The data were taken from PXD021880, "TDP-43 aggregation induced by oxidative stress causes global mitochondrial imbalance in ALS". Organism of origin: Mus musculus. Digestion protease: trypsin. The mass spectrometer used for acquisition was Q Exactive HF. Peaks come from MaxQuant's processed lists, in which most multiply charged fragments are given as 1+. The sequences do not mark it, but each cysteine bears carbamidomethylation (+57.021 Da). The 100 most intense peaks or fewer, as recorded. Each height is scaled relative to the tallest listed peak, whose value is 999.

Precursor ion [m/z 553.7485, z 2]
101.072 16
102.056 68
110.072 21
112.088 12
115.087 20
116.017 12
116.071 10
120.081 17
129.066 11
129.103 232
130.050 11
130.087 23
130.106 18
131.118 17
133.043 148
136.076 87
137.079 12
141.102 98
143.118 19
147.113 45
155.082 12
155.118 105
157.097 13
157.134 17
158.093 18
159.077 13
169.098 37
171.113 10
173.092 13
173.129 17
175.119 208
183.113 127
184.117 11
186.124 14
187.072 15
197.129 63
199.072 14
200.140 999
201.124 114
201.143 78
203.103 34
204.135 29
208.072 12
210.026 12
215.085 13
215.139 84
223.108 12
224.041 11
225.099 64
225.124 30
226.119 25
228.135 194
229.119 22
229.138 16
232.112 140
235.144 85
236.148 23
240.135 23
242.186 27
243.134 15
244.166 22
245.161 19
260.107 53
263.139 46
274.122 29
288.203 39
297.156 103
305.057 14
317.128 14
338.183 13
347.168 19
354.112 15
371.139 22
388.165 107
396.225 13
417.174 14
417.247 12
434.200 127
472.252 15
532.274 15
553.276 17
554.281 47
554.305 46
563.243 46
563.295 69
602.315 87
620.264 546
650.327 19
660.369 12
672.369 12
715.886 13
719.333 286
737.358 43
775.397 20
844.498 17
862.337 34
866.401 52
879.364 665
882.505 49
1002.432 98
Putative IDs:
- NICVGESGDR	near certain
Modified residues: only the fixed ones
Chemical formula: C42H71N15O18S
Calculated monoisotopic mass: 1105.4822 Da
Precursor error: +0.2 ppm
Cleavages seen: 7 of 9
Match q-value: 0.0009
Measured neutral mass: 1105.482 Da
Termini: one end was not made by the enzyme
Stretches of unproven order: N1-I2, G8-D9
Assignments: immonium E 102.056; immonium R-NH3 112.088; int. VG-CO 129.103; int. VG-CO isotope 130.106; immonium C(cam) 133.043; int. VG 157.097; y1-NH3 158.093; int. GE-CO 159.077; y1 175.119; int. GE 187.072; a2 200.140; a2 isotope 201.143; b2 228.135; b2 isotope 229.138; int. CV-CO 232.112; int. CV 260.107; int. IC 274.122; int. CVG 317.128; y3 347.168; b3-NH3 371.139; b3 388.165; y4-NH3 417.174; y4 434.200; y5 563.243; y6 620.264; y7 719.333; y8-NH3 862.337; y8 879.364